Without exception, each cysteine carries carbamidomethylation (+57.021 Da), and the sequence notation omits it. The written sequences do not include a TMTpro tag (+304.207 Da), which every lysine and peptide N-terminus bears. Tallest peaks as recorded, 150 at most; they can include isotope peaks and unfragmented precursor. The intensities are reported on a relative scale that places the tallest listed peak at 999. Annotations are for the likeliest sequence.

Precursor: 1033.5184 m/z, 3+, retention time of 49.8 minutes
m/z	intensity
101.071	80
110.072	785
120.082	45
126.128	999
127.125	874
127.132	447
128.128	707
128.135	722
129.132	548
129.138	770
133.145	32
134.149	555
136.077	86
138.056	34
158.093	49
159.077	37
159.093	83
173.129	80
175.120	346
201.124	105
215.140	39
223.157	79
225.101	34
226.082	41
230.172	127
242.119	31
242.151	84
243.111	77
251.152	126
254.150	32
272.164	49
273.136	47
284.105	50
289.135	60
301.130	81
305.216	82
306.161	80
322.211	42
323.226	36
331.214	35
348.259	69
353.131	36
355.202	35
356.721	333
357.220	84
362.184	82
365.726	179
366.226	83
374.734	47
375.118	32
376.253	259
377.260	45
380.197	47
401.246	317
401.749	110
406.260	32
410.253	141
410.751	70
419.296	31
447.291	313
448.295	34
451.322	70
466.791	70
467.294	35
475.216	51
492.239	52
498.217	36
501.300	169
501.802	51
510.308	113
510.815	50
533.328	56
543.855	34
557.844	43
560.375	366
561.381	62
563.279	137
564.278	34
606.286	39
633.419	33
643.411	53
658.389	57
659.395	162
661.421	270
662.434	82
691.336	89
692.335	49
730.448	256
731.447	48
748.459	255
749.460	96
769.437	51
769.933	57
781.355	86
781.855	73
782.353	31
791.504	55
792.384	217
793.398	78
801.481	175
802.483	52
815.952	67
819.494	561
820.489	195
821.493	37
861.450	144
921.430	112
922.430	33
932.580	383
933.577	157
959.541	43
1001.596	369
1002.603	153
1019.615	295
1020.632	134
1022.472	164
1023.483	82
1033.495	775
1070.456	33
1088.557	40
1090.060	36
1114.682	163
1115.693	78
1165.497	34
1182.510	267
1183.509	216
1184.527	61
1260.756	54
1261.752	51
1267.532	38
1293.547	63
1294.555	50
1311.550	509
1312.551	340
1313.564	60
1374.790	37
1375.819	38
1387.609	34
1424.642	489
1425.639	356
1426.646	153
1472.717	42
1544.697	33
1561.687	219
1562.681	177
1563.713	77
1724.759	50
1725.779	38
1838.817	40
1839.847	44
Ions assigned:
y1	175.120
y2	306.161
y3	492.239
y4	563.279
y5	691.336
y6	792.384
y7	921.430
y8	1022.472
y9	1182.510
y10	1311.550
y11	1424.642
y12	1561.687
y12++	781.355
y13	1724.759
y14	1838.817
b1	376.253
b2	447.291
b3	560.375
b4	661.421
b5	748.459
b6	819.494
b7	932.580
b8	1019.615
b10	1260.756
b11	1374.790
y1-NH3	158.093
y2-NH3	289.135
y3-NH3	475.216
y9-NH3	1165.497
y10-H2O	1293.547
b4-H2O	643.411
b5-H2O	730.448
b6-H2O	801.481
b8-H2O	1001.596
b9-H2O	1114.682
a1	348.259
a2	419.296
a6	791.504
int SA	159.077
int LS-CO	173.129
int LS	201.124
int LT	215.140
int HL-CO	223.157
int IQ	242.151
int QN	243.111
int HL	251.152
int SAL-H2O	254.150
int SAL	272.164
int YH-CO	273.136
int YH	301.130
int HLE-H2O	362.184
int HLE	380.197
Q immonium	101.071
H immonium	110.072
Y immonium	136.077
W immonium	159.093
intact tag	305.216
reporter	126.128
reporter	127.125
reporter	127.132
reporter	128.128
reporter	128.135
reporter	129.132
reporter	129.138
reporter	133.145
reporter	134.149
b2 isotope	448.295
b3 isotope	561.381
y4 isotope	564.278
y5 isotope	692.335
b5-H2O isotope	731.447
b5 isotope	749.460
y12++ isotope	781.855
y12++ 2nd isotope	782.353
b6-H2O isotope	802.483
y7 isotope	922.430
b7 isotope	933.577
b8-H2O isotope	1002.603
y8 isotope	1023.483
b9-H2O isotope	1115.693
y9 isotope	1183.509
b10 isotope	1261.752
y10-H2O isotope	1294.555
y10 isotope	1312.551
y10 2nd isotope	1313.564
y11 isotope	1425.639
y11 2nd isotope	1426.646
y12 isotope	1562.681
Candidate: AALTSALSIQNYHLECTETQAWMR
ID confidence: 99%
PTMs: only the fixed ones
Theoretical neutral mass: 3097.5286 Da
Matched intensity: 77%
Backbone bonds with an ion: 22 of 23
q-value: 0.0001
Protein match: Spectrin beta chain (Sptbn2, Q68FG2)
Position in protein: 952-975
Taxon: Mus musculus
Residues the ladder does not order: I9-Q10

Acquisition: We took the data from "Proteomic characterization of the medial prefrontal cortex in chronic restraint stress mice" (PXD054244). organism=Mus musculus. Conditions of this sample: material: medial prefrontal cortex. Enzymatic digestion was performed using trypsin. The mass spectrometer used for acquisition was Orbitrap Fusion Lumos.